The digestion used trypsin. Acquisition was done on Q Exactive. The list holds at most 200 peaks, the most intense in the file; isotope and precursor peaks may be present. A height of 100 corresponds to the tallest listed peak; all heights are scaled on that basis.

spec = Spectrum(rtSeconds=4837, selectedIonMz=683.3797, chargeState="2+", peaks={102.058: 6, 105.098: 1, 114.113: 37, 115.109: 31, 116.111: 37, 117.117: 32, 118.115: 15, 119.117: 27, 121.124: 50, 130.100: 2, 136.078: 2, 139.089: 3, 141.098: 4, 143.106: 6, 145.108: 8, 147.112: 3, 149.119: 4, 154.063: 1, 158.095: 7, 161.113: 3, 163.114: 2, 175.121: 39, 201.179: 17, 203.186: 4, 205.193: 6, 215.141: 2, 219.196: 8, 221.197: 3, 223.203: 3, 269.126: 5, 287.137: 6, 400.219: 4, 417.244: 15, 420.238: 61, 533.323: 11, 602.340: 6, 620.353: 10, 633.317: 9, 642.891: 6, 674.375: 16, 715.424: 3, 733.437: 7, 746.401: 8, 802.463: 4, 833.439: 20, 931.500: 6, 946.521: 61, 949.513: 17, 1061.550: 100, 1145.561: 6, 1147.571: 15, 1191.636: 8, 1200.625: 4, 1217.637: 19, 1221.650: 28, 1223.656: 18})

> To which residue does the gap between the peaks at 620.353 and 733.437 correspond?
The residue matching the gap of 113.084 is leucine or isoleucine (L/I), residue mass 113.084.

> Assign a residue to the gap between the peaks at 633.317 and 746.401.
A gap of 113.084 fits leucine or isoleucine (L/I), residue mass 113.084.

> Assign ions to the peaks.
114.113 → tag reporter
115.109 → tag reporter
116.111 → tag reporter
117.117 → tag reporter
118.115 → tag reporter
119.117 → tag reporter
287.137 → y2-NH3
400.219 → y3-NH3
417.244 → y3
420.238 → b1
533.323 → b2
602.340 → b3-H2O
620.353 → b3
633.317 → y5
674.375 → prec-H2O 2+
715.424 → b4-H2O
733.437 → b4
746.401 → y6
802.463 → b5-H2O
833.439 → y7
931.500 → b6-H2O
946.521 → y8
949.513 → b6
1191.636 → b8

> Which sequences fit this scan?
(itraq8)-DLSLSELER, good; alternatively (itraq8)-DLSISELER, speculative
Leucine and isoleucine cannot be told apart here.

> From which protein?
Glutamate dehydrogenase (Lalb_Chr09g0324161, A0A6A4PZJ1, Lupinus albus), residues 111 to 119; number of other genes with the same peptide: 3.

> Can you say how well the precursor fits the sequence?
Taking 683.3800 as the calculated m/z, the error equals -0.4 ppm.

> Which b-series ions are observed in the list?
b1, b2, b3, b4, b6 and b8.

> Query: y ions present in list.
y3, y5, y6, y7 and y8.